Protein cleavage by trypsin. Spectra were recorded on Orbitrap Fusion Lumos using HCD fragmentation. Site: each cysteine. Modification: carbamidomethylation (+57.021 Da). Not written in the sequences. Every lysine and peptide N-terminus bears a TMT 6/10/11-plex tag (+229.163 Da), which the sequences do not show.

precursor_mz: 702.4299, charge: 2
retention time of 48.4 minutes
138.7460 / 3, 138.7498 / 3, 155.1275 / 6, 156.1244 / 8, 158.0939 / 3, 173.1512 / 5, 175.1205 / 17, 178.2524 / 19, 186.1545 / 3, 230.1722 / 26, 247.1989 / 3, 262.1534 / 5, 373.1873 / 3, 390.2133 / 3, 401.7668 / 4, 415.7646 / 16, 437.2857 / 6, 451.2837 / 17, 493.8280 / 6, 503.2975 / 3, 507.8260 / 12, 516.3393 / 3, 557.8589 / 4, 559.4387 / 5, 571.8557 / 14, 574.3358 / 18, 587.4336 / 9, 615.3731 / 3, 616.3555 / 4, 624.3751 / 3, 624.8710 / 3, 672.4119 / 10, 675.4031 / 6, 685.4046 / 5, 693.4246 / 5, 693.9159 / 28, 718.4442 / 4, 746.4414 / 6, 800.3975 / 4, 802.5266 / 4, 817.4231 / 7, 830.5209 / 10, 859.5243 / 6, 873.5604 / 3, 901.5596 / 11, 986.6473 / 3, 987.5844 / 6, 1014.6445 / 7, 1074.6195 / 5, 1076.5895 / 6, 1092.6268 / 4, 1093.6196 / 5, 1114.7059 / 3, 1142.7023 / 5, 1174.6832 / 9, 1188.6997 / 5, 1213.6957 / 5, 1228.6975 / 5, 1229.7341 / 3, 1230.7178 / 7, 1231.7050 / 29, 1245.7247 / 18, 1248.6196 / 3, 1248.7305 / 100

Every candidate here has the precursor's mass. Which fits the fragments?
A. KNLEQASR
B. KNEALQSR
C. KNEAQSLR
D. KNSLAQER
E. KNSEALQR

Option B. b and y ions with a match: 8 for A, 16 for B, 10 for C, 5 for D and 5 for E.

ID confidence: near certain
Labelled peaks:
- y1, 175.1205
- y2, 262.1534
- y3, 390.2133
- y4, 503.2975
- y5, 574.3358
- y7, 817.4231
- b1, 587.4336
- b3, 830.5209
- b4, 901.5596
- b4²⁺, 451.2837
- b5, 1014.6445
- b5²⁺, 507.8260
- b6, 1142.7023
- b6²⁺, 571.8557
- b7, 1229.7341
- b7²⁺, 615.3731
- y1-NH3, 158.0939
- y3-NH3, 373.1873
- y7-NH3, 800.3975
- a1, 559.4387
- a3, 802.5266
- a4, 873.5604
- a5, 986.6473
- a6, 1114.7059
- precursor-H2O²⁺, 693.4246
- precursor-NH3²⁺, 693.9159
- intact tag, 230.1722